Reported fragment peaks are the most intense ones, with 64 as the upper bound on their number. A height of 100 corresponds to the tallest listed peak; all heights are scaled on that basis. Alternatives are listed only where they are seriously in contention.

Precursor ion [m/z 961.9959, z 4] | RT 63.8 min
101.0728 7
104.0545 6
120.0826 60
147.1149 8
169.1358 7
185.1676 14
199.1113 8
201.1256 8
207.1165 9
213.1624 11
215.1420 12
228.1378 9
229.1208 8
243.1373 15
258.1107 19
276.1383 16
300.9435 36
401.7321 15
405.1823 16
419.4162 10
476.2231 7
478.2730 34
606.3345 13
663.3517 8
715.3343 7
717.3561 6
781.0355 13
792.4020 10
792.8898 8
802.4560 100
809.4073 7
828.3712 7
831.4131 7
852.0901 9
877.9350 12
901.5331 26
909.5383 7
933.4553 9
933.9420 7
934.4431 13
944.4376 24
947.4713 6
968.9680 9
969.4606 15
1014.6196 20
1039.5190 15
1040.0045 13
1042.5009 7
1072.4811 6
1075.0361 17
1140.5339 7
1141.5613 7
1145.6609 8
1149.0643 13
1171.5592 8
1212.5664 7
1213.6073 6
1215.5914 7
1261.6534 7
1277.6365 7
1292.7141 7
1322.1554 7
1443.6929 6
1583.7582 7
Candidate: VLPTPM(+15.99)M(+15.99)NIINGGSHSDAPIAFQEFMIVPVGAPSFK
Assignment confidence: probable
Other contenders: none in contention
Modified residues: oxidation on M6 and oxidation on M7; Precursor error: +13.2 ppm; Matched intensity: 49%; Bond coverage: 12 of 35; Taxon: Carnobacterium maltaromaticum; Residues the ladder does not order: V1-L2, P3-A18, P19-I20, F22-E24, P29-V30, G31-A32, P33-F35
Fragment annotation: 802.4560 is y8, 120.0826 is imm F, 478.2730 is y4, 901.5331 is y9, 1014.6196 is y10, 1075.0361 is b21^2+, 405.1823 is internal FQE, 1039.5190 is b20^2+, 401.7321 is y8^2+, 185.1676 is a2, 934.4431 is b18^2+, 606.3345 is y6, 213.1624 is b2, 228.1378 is internal VGA, 1145.6609 is y11, 147.1149 is y1, 101.0728 is imm Q, 1292.7141 is y12, 476.2231 is internal AFQE, 104.0545 is imm M

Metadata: The sample: material: bacterial cells; medium: meat simulation medium; time: exponential growth phase. Proteolysis was carried out with trypsin. Instrument: Q Exactive HF-X, HCD.